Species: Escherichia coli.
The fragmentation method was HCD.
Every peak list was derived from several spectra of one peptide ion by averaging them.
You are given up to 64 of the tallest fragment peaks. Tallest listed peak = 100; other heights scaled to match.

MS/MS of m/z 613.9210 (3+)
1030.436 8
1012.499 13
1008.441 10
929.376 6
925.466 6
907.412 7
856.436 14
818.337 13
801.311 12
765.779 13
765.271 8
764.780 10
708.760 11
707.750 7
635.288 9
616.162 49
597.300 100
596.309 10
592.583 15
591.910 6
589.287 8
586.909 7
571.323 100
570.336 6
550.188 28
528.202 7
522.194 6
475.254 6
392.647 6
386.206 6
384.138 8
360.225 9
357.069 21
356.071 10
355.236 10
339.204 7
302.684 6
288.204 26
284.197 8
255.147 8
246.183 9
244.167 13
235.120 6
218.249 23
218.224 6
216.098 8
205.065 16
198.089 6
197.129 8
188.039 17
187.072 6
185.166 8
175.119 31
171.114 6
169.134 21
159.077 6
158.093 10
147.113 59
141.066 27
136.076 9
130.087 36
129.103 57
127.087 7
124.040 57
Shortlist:
1) GM[Oxidation]GE[Carboxy]SNPVTGNTC[Carbamidomethyl]DNVK (99%)
Mods: oxidation on M2, carboxylation on E4 and carbamidomethylation on C13
Elemental formula: C70H114N22O32S2
Bonds covered: 8 of 16
From protein: Outer membrane protein A (ompA, P0A910)
Residues: 299-315
Species: Escherichia coli
Residues whose order the peaks leave open: G1-M2, G3-V8, G10-T12
Fragment assignments: 129.103 y1-H2O | 130.087 y1-NH3 | 141.066 b2-CH4SO | 147.113 y1 | 198.089 b3-CH4SO | 205.065 b2 | 246.183 y2 | 360.225 y3 | 475.254 y4 | 592.583 parent-CH4SO+++ | 635.288 y5 | 818.337 y15++ | 907.412 y8 | 1008.441 y9